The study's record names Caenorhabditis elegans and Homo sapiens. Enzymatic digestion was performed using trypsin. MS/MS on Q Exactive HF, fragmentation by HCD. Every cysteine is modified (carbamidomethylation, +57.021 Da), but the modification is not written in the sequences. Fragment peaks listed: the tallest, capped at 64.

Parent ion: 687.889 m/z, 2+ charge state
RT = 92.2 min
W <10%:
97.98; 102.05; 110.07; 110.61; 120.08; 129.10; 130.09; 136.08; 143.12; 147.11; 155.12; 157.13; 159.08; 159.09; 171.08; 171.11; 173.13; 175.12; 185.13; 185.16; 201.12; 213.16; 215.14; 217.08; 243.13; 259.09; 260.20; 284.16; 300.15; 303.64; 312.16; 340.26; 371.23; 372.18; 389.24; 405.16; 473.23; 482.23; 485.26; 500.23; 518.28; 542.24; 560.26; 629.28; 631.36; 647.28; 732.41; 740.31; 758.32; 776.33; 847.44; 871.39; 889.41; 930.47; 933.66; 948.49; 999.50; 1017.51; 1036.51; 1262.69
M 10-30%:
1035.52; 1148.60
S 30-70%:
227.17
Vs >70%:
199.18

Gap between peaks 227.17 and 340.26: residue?
Measured gap 113.09 versus residue mass 113.08: a match to leucine or isoleucine (L/I).

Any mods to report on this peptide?
No, none to report.

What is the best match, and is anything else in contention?
LILSTDTLEELK (0.99)

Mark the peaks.
imm E 102.05
y1-H2O 129.10
y1-NH3 130.09
y1 147.11
LS-CO internal 173.13
a2 199.18
LS internal 201.12
TL internal 215.14
TD internal 217.08
b2 227.17
LE internal 243.13
EE internal 259.09
y2 260.20
b3 340.26
y3-H2O 371.23
LEE internal 372.18
y3 389.24
STDT internal 405.16
TLEE internal 473.23
LEEL internal 485.26
y4 518.28
y5 631.36
y6 732.41
y7 847.44
y8-H2O 930.47
y8 948.49
y9-H2O 1017.51
y9 1035.52
y10 1148.60